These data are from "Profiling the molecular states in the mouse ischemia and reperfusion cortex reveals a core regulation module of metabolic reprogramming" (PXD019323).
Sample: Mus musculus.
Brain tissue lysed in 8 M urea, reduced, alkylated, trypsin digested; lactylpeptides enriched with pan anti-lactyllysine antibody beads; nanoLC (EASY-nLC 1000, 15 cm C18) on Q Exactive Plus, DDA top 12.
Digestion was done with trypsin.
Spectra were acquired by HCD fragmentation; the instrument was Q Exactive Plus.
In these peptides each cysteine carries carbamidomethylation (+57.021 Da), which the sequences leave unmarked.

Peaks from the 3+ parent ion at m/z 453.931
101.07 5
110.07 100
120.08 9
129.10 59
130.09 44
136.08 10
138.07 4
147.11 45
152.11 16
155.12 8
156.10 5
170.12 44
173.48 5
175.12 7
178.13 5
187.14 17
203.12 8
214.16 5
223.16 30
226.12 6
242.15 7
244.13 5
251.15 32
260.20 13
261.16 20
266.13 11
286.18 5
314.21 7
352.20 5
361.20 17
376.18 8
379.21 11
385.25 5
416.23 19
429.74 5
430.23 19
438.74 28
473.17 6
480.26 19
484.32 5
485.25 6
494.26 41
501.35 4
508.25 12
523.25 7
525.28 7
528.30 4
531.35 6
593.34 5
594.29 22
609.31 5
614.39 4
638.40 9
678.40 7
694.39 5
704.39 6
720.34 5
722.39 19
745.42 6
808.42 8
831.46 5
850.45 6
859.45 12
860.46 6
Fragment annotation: 101.07 [Imm-Q] | 110.07 [Imm-H] | 129.10 [y1-H2O] | 130.09 [y1-NH3] | 147.11 [y1] | 187.14 [y3^2+] | 214.16 [internal-LQ-CO] | 223.16 [a2] | 242.15 [internal-LQ] | 251.15 [b2] | 260.20 [y2] | 266.13 [internal-HQ] | 361.20 [b3-H2O] | 379.21 [b3] | 430.23 [b6^2+] | 480.26 [a4] | 484.32 [y4-NH3] | 485.25 [b7-H2O^2+] | 494.26 [b7^2+] | 508.25 [b4] | 593.34 [internal-K[hydroxyisobutyryl]HQL] | 638.40 [y5] | 694.39 [a5] | 722.39 [b5] | 859.45 [b6]
Shortlist:
  HLQEK[hydroxyisobutyryl]HQLLK [probable, 90%]
Molecular formula: C61H102N18O17 | Bonds covered: 8 of 9 | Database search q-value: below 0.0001 | Source protein: STE20-like serine/threonine-protein kinase (Slk, O54988) | Residues the ladder does not order: H1-L2